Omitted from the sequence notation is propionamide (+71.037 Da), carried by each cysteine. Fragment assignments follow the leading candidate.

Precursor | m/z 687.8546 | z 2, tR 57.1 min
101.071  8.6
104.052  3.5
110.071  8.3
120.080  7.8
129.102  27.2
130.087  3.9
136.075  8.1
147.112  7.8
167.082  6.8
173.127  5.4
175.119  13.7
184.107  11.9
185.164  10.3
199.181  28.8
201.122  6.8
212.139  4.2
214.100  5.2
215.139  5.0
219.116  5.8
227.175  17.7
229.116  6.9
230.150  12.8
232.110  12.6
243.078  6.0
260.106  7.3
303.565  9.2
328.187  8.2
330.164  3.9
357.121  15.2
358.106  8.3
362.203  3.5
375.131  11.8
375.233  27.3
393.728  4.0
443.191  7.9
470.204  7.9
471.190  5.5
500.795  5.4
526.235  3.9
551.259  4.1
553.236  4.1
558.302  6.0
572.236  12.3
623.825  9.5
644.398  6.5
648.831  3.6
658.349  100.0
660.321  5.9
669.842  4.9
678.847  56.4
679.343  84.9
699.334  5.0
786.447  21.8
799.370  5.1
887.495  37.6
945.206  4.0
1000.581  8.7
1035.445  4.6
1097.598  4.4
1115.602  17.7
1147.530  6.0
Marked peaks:
101.071	a1+
104.052	imm(M)
173.127	int IS-CO
175.119	y1+
201.122	int IS
212.139	int TK-H2O
215.139	int LT
229.116	int DL
230.150	int TK
232.110	a2+
243.078	b2-NH3+
260.106	b2+
330.164	int DLT
357.121	b3-H2O+
358.106	b3-NH3+
375.131	b3+
375.233	y3+
393.728	y7++
470.204	b4-H2O+
471.190	b4-NH3+
500.795	y9++
558.302	y10++
572.236	b5-NH3+
623.825	y11++
658.349	y6+
678.847	precursor-H2O++
679.343	precursor-NH3++
786.447	y7+
887.495	y8+
1000.581	y9+
1097.598	y10-H2O+
1115.602	y10+
Leading candidate: QMDLTKPADISR (0.99)
Modifications: none | Calculated mass: 1373.6973 Da | Error: -1.9 ppm | Explained intensity: 70% | Backbone bonds with an ion: 8 of 11 | Organism: Bos taurus | Termini: one end was not made by the enzyme | Order taken from the database: P7-D9, I10-S11

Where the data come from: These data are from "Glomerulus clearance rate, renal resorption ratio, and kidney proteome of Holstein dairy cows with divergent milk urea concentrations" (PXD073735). In terms of species, the sample is from Bos taurus. Sample details: strain: German Holstein; material: kidney cortex and medulla; medium: total mixed ration, 15% crude protein. Peptides were generated by digestion with trypsin. Instrument | Q Exactive HF.